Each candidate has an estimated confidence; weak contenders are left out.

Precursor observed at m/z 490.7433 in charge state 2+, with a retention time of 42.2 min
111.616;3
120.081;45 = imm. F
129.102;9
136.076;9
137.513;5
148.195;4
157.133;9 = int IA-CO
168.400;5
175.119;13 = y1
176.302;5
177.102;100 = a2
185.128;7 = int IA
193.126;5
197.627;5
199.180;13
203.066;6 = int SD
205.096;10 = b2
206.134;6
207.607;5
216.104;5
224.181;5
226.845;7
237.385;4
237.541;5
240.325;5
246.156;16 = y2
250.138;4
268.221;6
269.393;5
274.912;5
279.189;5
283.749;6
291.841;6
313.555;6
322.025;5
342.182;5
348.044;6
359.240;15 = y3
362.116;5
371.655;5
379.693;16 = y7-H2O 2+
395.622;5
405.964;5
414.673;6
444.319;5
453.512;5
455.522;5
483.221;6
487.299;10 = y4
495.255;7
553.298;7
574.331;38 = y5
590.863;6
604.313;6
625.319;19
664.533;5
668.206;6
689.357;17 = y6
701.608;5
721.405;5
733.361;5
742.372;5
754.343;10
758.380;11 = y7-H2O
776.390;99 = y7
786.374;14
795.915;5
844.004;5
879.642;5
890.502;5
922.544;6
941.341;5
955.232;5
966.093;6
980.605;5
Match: GFSDSQIAR
How sure: 0.99
Alternative assignments: -
Molecular formula: C41H65N13O15
Calculated monoisotopic mass: 979.4723 Da
Explained intensity: 53%
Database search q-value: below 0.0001
Protein: Carbamoyl phosphate synthase arginine-specific large chain, chloroplastic (CHLRE_08g358580v5, A0A2K3DGA4)
Organism: Chlamydomonas reinhardtii
Observed mass: 979.472 Da

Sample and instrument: This sample is of Chlamydomonas reinhardtii origin. Sample conditions: material: soluble secretome of mating gametes; extract: SDS-PAGE gel slice, tryptic digest. The peptides result from digestion with trypsin. Instrument = Orbitrap Fusion.